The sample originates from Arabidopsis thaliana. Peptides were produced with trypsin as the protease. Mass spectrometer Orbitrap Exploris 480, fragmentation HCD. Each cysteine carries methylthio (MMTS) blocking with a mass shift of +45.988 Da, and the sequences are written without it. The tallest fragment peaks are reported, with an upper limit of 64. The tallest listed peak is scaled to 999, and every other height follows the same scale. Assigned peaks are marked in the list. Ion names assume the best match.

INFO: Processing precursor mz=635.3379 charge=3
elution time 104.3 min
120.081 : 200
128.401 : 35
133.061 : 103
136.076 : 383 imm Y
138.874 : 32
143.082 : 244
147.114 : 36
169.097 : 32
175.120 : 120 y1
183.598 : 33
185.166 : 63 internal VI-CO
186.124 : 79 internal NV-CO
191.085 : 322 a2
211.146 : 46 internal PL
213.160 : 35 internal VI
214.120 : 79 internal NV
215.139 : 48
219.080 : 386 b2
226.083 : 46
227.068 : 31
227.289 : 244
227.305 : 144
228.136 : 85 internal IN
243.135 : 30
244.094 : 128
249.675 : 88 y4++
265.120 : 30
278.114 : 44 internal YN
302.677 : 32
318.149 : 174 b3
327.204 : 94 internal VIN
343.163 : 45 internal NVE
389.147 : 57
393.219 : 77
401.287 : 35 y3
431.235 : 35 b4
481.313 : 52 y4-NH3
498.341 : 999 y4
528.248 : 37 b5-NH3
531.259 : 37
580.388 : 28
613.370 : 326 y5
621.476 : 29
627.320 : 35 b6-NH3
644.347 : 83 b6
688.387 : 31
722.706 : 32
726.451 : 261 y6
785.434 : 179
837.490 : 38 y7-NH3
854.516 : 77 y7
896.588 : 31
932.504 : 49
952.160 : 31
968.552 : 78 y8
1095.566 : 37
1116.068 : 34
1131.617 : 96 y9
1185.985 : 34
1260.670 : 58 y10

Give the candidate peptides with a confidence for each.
{"SMVINVEYNQLDPLLR": "99%"}

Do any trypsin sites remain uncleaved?
There are none.

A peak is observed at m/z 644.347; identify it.
Peak at m/z 644.347, assigned b6: the first 6 residues (SMVINV), charge 1+.

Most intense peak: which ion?
For m/z 498.341, the assignment is y4: the last 4 residues (PLLR), charge 1+.

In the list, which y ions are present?
y1, y3, y4, y5, y6, y7, y8, y9 and y10.